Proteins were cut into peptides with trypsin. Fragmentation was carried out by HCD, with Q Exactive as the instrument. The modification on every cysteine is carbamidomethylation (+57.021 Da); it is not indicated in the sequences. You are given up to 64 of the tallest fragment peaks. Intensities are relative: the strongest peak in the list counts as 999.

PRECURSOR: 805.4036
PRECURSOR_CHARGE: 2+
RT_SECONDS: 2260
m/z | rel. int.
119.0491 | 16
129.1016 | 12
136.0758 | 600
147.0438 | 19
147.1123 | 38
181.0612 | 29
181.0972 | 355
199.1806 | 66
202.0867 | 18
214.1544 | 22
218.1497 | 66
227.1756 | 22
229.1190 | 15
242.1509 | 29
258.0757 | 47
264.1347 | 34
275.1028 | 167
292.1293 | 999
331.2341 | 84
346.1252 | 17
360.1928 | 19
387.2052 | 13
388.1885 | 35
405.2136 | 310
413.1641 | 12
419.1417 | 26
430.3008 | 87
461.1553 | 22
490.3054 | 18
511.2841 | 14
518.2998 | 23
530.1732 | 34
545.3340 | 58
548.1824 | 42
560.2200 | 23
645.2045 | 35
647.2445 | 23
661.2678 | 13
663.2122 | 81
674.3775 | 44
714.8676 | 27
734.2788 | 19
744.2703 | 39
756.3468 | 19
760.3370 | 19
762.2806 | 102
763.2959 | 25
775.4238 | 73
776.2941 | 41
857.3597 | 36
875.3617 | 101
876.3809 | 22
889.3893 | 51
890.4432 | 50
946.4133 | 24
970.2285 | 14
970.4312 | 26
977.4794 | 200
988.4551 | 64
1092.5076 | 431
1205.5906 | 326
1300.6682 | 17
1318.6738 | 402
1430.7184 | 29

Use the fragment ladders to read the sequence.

In neutral form, the 2+ precursor at m/z 805.4036 has a mass of 1608.793 Da.

We read the y series from the C-terminus, starting from water plus a proton (19.018):
y1 147.1123: +128.0945 = K
y2 218.1497: +71.0374 = A
y3 331.2341: +113.0844 = L/I
y4 430.3008: +99.0667 = V
y5 545.3340: +115.0332 = D
y6 674.3775: +129.0435 = E
y7 775.4238: +101.0463 = T
y8 890.4432: +115.0194 = D
y9 977.4794: +87.0362 = S
y10 1092.5076: +115.0282 = D
y11 1205.5906: +113.0830 = L/I
y12 1318.6738: +113.0832 = L/I
The gap from the last y ion to the whole peptide (MH+) is 291.13, which corresponds to a gap, perhaps Q + Y

Take a proton (1.007) as the start and read the b series from the N-terminus:
b2 292.1293: +291.1220 = a gap, perhaps Q + Y
b3 405.2136: +113.0843 = L/I
b4 518.2998: +113.0862 = L/I

Result: <gap 291.1220>LLDSDTEDVLAK, incomplete where a mass is shown. Mass does not tell L from I, so L stands for either.

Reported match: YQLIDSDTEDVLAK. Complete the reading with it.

291.1220 Da is YQ, whose residues add up to 291.122.
Calculated mass 1608.788 Da; observed 1608.793 Da.

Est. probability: 99%
Peaks accounted for:
- b2, 292.1293
- Imm-Y, 136.0758
- y10, 1092.5076
- y12, 1318.6738
- y11, 1205.5906
- b3, 405.2136
- y9, 977.4794
- b2-NH3, 275.1028
- y4, 430.3008
- y3, 331.2341
- y7, 775.4238
- int. LI-CO, 199.1806
- y2, 218.1497
- y5, 545.3340
- y8, 890.4432
- y6, 674.3775
- y1, 147.1123
- b3-NH3, 388.1885
- a2, 264.1347
- int. QL, 242.1509
- y13-H2O(2+), 714.8676
- int. DSDT, 419.1417
- b4, 518.2998
- int. LI, 227.1756
- int. DTED, 461.1553
- int. QL-CO, 214.1544
- a4, 490.3054
- int. DTE, 346.1252
- y12-H2O, 1300.6682
- int. ID, 229.1190
- b3-H2O, 387.2052
- y1-H2O, 129.1016